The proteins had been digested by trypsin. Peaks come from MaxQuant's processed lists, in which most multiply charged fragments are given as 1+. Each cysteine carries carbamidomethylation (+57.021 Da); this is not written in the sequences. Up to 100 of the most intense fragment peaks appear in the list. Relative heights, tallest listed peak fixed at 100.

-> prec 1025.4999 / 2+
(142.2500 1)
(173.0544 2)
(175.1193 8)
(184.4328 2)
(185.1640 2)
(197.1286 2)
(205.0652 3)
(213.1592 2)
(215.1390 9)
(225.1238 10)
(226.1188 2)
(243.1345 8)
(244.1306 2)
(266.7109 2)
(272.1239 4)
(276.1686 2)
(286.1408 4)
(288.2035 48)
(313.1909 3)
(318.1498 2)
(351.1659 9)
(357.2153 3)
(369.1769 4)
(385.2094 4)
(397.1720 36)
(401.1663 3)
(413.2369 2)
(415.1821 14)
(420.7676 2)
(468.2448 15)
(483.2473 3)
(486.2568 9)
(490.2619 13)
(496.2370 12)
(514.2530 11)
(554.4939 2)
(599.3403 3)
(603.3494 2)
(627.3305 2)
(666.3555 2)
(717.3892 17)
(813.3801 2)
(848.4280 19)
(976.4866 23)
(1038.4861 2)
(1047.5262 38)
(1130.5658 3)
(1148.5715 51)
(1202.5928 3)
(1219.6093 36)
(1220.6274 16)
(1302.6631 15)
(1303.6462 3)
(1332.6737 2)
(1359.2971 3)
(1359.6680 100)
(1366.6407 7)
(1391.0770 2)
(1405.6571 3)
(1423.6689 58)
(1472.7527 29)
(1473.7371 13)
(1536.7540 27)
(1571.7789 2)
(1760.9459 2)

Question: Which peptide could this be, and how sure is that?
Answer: ELGDVLGM(ox)ATAQMNISDLR - very high, 99%

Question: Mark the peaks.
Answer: 175.12 y1, 288.20 y2, 490.26 y4, 603.35 y5, 717.39 y6, 848.43 y7, 976.49 y8, 1047.53 y9, 1148.57 y10, 1219.61 y11, 1366.64 y12, 1423.67 y13, 1536.75 y14, 243.13 b2, 415.18 b4, 514.25 b5, 627.33 b6, 1130.57 y10-H2O, 1359.67 y13-CH4SO, 1405.66 y13-H2O, 1472.75 y14-CH4SO, 225.12 b2-H2O, 397.17 b4-H2O, 496.24 b5-H2O, 813.38 b8-H2O, 215.14 a2, 486.26 a5, 599.34 a6, 173.05 internal-GD, 185.16 internal-VL-CO, 205.07 internal-GM(ox), 213.16 internal-VL, 226.12 internal-ATA-H2O, 244.13 internal-ATA, 272.12 internal-GDV, 286.14 internal-LGD, 318.15 internal-LGM(ox), 385.21 internal-LGDV

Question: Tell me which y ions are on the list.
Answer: y1, y2, y4, y5, y6, y7, y8, y9, y10, y11, y12, y13 and y14.

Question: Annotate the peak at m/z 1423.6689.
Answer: The m/z 1423.6689 peak is y13, meaning the last 13 residues (GMATAQMNISDLR), charge 1+.

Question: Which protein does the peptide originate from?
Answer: G-protein-signaling modulator 2 (LOC113504072, A0A7E5WP89, Trichoplusia ni), residues 353 to 371.